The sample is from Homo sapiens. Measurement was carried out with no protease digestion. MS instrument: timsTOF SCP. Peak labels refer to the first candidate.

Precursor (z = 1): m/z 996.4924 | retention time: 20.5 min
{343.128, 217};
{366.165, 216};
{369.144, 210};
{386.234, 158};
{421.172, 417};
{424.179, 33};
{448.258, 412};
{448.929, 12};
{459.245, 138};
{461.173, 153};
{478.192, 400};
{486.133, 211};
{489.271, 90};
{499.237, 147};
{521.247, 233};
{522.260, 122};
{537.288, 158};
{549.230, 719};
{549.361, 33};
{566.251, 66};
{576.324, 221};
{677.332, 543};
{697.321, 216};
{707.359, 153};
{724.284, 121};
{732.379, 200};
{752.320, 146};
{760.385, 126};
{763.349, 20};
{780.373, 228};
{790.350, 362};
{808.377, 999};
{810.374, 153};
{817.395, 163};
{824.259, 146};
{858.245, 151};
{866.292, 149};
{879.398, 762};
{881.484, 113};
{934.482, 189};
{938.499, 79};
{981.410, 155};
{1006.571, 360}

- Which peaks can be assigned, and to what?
  y4 448.258
y6 +GA 576.324
b3 +YQE 421.172
b4 +G 478.192
b5 +A 549.230
b6 +K 677.332
b7 +M 808.377
b8 +A 879.398
b4-NH3 461.173
b7-H2O 790.350
a7 780.373

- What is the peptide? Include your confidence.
  YQEGAKMAV (confidence 0.99)

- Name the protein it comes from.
  Junction plakoglobin (JUP, P14923), residues 256 to 264.